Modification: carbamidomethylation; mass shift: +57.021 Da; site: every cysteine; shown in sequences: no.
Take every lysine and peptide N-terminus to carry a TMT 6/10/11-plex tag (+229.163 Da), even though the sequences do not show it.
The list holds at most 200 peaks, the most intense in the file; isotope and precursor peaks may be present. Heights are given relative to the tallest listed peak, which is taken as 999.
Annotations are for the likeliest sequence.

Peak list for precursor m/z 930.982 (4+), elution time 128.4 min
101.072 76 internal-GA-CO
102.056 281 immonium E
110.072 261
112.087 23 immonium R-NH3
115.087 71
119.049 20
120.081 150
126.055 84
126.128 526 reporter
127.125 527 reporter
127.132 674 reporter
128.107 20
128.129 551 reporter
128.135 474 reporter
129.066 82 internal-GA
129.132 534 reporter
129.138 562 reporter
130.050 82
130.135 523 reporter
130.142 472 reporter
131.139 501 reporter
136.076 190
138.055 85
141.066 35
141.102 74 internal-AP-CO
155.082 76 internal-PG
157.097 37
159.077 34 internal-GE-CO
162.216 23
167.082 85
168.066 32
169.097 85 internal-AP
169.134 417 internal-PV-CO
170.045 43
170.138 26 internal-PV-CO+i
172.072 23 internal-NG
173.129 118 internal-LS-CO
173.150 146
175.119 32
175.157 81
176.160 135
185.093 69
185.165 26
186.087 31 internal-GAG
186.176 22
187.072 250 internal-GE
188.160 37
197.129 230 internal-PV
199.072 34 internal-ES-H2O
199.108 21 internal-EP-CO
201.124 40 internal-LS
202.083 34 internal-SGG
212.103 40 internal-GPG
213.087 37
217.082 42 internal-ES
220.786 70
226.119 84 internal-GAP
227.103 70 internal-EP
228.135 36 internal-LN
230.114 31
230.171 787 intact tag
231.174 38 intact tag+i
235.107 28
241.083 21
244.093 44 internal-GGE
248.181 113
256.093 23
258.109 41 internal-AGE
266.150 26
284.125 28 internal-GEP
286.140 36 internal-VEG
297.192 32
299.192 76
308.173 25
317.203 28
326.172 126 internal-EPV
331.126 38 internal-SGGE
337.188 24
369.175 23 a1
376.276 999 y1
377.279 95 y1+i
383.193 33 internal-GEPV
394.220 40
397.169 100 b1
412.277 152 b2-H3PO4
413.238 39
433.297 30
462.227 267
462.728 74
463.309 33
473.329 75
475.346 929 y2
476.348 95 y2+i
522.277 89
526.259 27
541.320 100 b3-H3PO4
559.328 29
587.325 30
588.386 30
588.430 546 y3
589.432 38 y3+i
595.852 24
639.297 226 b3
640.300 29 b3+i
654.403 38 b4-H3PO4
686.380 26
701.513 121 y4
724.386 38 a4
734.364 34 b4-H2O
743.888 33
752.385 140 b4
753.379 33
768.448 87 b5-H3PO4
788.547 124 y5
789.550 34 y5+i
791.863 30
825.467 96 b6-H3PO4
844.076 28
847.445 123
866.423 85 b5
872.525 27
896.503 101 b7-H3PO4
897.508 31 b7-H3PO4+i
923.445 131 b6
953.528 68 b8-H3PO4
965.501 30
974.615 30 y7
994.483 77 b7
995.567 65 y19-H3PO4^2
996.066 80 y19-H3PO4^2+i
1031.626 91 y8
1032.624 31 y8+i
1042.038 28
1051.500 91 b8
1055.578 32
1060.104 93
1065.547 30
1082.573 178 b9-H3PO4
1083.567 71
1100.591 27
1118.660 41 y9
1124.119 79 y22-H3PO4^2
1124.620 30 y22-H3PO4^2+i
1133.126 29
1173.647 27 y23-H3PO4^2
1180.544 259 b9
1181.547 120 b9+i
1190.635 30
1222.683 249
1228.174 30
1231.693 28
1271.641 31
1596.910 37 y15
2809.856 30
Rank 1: S[+79.9663]LELNGAGEPVEGAPRAS[+79.9663]PGPGGLSGGESLLVK - 90%
Molecular formula: C149[13C]8H262N40[15N]2O57P2; Monoisotopic mass: 3719.8578 Da; Bond coverage: 17 of 32; Species: Mus musculus; Order taken from the database: L2-E3, P10-S18, P19-L24, G27-E28

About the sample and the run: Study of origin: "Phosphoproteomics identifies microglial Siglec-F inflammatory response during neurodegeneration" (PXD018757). The sample was prepared from Mus musculus. Urea lysis, trypsin digestion, TMT 6/10-plex labelling, pTyr IP plus IMAC, pSer/pThr motif IP, high-pH fractionation, Fe-NTA; nanoLC-MS/MS on Q Exactive Plus/HF-X Orbitrap, HCD. Recorded for this sample: method: TMT labelled, phosphopeptide enrichment, LC-MS/MS. Digest: trypsin. Fragment ions were generated by HCD.